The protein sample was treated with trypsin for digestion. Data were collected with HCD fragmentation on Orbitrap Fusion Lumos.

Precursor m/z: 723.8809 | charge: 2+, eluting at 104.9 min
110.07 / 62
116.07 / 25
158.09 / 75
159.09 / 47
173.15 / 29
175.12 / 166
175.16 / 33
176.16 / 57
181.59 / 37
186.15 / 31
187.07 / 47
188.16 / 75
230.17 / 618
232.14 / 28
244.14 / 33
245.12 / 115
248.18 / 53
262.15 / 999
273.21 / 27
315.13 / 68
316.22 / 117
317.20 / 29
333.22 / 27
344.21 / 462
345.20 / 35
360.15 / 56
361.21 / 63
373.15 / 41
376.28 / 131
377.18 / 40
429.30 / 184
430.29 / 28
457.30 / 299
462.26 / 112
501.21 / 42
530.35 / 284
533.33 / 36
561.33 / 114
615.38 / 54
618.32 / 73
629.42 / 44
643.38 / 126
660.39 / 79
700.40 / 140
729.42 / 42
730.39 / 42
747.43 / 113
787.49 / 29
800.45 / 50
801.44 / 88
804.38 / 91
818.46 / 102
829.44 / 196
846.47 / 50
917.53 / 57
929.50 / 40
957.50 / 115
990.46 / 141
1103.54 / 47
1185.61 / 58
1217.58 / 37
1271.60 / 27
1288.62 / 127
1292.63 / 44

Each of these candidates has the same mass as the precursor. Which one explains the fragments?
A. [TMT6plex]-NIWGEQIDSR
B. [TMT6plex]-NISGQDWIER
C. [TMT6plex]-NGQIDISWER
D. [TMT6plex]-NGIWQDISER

The answer is A.

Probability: 0.99
Fragment annotation: 262.15 is y2 | 230.17 is intact tag | 344.21 is b1 | 457.30 is b2 | 829.44 is b5 | 429.30 is a2 | 175.12 is y1 | 990.46 is y8 | 700.40 is b4 | 643.38 is b3 | 316.22 is a1 | 245.12 is y2-NH3 | 957.50 is b6 | 804.38 is y7 | 801.44 is a5 | 158.09 is y1-NH3 | 618.32 is y5 | 315.13 is internal GEQ | 1185.61 is b8 | 360.15 is y3-NH3 | 615.38 is a3 | 159.09 is W immonium | 1103.54 is y9 | 187.07 is internal GE | 501.21 is internal WGEQ | 373.15 is internal WGE | 377.18 is y3 | 929.50 is a6 | 244.14 is y2-H2O
Probable co-eluting peptide: [TMT6plex]-MTVVSAVPGK[TMT6plex], 2+, precursor 723.94. Ions: 376.28 is y1 | 462.26 is b2 | 530.35 is y3 | 561.33 is b3 | 629.42 is y4 | 660.39 is b4 | 747.43 is b5 | 787.49 is y6 | 818.46 is b6 | 917.53 is b7